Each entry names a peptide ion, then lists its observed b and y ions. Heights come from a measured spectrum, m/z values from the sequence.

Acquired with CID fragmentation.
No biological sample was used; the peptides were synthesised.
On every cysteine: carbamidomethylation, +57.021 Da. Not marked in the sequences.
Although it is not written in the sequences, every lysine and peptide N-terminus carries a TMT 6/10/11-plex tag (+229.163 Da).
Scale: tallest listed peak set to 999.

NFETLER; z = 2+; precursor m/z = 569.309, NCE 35
175.119 300 y(1)
304.162 40 y(2)
344.213 210 b(1)
417.246 40 y(3)
491.282 150 b(2)
518.293 779 y(4)
620.324 889 b(3)
647.336 100 y(5)
721.372 539 b(4)
794.404 270 y(6)
834.456 539 b(5)
963.498 999 b(6)

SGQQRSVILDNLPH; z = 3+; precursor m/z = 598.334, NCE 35
253.130 120 y(2)
393.725 10 b(5) 2+
480.257 50 y(4)
486.775 30 b(7) 2+
543.317 50 b(8) 2+
657.372 390 b(10) 2+
714.394 709 b(11) 2+
770.936 999 b(12) 2+
819.462 50 b(13) 2+

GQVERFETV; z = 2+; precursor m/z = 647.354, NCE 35
219.134 27 y(2)
287.192 54 b(1)
400.235 324 b(5) 2+
415.250 135 b(2)
473.769 135 b(6) 2+
514.319 243 b(3)
538.290 999 b(7) 2+
588.814 378 b(8) 2+
643.361 54 b(4)
780.389 81 y(6)
799.462 27 b(5)
879.457 81 y(7)
1007.516 27 y(8)
1075.573 27 b(7)

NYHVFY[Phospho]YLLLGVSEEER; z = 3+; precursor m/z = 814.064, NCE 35
304.162 10 y(2)
433.204 30 y(3)
445.740 10 b(5) 2+
562.247 100 y(4)
567.255 60 b(6) 2+
644.335 20 b(3)
648.786 240 b(7) 2+
649.279 480 y(5)
654.346 20 y(11) 2+
705.328 999 b(8) 2+
743.404 40 b(4)
748.347 200 y(6)
761.870 729 b(9) 2+
775.861 40 y(12) 2+
805.369 360 y(7)
818.412 60 b(10) 2+
846.923 370 b(11) 2+
849.395 20 y(13) 2+
890.472 20 b(5)
896.457 100 b(12) 2+
898.929 10 y(14) 2+
918.453 160 y(8)
939.973 60 b(13) 2+
1004.495 10 b(14) 2+
1031.537 80 y(9)
1069.016 30 b(15) 2+
1133.502 60 b(6)
1144.621 20 y(10)
1296.565 10 b(7)
1307.684 10 y(11)

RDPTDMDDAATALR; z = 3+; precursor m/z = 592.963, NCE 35
175.119 20 y(1)
193.639 20 b(1) 2+
230.648 10 y(4) 2+
251.153 220 b(2) 2+
350.203 40 b(4) 2+
359.240 90 y(3)
386.271 20 b(1)
407.716 999 b(5) 2+
460.288 60 y(4)
473.237 60 b(6) 2+
482.232 40 y(9) 2+
501.298 130 b(2)
531.325 579 y(5)
539.745 40 y(10) 2+
588.264 50 b(8) 2+
602.362 270 y(6)
623.782 40 b(9) 2+
638.796 50 y(12) 2+
659.301 70 b(10) 2+
699.399 20 b(4)
709.825 30 b(11) 2+
717.389 210 y(7)
745.343 140 b(12) 2+
801.885 90 b(13) 2+
814.426 30 b(5)
832.416 70 y(8)
945.466 10 b(6)
963.456 330 y(9)
1060.493 10 b(7)
1078.483 20 y(10)
1276.584 80 y(12)

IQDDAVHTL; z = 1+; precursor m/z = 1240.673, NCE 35
471.313 40 b(2)
586.340 290 b(3)
655.341 20 y(6)
701.367 599 b(4)
770.368 10 y(7)
772.404 450 b(5)
871.472 999 b(6)
898.427 30 y(8)
1008.531 599 b(7)
1109.579 310 b(8)

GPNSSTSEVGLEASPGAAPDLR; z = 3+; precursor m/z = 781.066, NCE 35
287.192 21 b(1)
288.203 175 y(2)
384.244 31 b(2)
398.719 82 y(8) 2+
442.235 31 y(9) 2+
477.754 10 y(10) 2+
498.287 21 b(3)
500.283 401 y(4)
542.275 21 y(11) 2+
571.320 340 y(5)
585.319 31 b(4)
598.817 21 y(12) 2+
627.328 31 y(13) 2+
642.357 51 y(6)
672.351 21 b(5)
676.862 62 y(14) 2+
699.378 113 y(7)
741.383 31 y(15) 2+
773.399 72 b(6)
796.431 999 y(8)
860.431 41 b(7)
883.463 422 y(9)
922.455 72 y(19) 2+
954.500 154 y(10)
989.474 134 b(8)
1028.003 21 y(21) 2+
1083.543 31 y(11)
1088.542 247 b(9)
1145.564 93 b(10)
1258.648 134 b(11)
1387.690 72 b(12)
1458.727 31 b(13)
1545.759 41 b(14)